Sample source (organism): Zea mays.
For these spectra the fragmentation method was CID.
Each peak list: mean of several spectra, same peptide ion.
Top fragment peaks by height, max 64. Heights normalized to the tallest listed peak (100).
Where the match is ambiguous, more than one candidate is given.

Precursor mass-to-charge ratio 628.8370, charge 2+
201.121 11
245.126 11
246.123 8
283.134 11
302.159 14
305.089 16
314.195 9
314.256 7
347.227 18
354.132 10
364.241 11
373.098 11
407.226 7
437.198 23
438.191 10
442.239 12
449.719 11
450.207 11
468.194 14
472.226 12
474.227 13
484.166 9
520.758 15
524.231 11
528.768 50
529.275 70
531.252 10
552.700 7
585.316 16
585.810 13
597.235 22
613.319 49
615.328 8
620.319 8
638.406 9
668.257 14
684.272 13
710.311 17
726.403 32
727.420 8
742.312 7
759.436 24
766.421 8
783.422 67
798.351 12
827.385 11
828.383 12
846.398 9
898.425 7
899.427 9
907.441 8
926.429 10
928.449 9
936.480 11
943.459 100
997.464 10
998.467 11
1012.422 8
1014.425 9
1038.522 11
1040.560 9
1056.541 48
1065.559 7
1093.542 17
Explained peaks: 347.227 -> y3 | 613.319 -> y5 | 726.403 -> y6 | 783.422 -> y7 | 943.459 -> y8 | 472.226 -> y8²⁺ | 1056.541 -> y9 | 528.768 -> y9²⁺ | 585.316 -> y10²⁺ | 201.121 -> b2 | 314.195 -> b3 | 474.227 -> b4 | 531.252 -> b5 | 997.464 -> b9 | 766.421 -> y7-NH3 | 926.429 -> y8-NH3 | 1038.522 -> y9-H2O | 620.319 -> precursor-NH3²⁺ | 354.132 -> internal-HES | 468.194 -> internal-C(cam)GLH | 585.810 -> y10²⁺ M+1 | 998.467 -> b9 M+1
ID: SLLC(cam)GLHESLK
Probability: 99%
Mods: carbamidomethylation on C4
Theoretical neutral mass: 1255.6595 Da
Intensity explained: 50%